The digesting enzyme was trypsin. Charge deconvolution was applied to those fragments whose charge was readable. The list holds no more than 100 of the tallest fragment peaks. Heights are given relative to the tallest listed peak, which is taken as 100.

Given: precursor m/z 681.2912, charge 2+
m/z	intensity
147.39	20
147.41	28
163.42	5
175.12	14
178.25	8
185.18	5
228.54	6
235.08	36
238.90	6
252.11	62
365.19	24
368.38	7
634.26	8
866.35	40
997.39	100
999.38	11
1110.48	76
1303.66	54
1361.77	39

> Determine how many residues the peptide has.
11 residues in total.

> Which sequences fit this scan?
NHLMTMC(cam)PSDR
Probability: 99%

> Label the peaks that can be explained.
y1 175.12, y5 634.26, y7 866.35, y8 997.39, y9 1110.48, b2 252.11, b3 365.19, b2-NH3 235.08

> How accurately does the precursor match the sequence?
The calculated m/z equals 681.2916; accordingly, the error equals -0.6 ppm.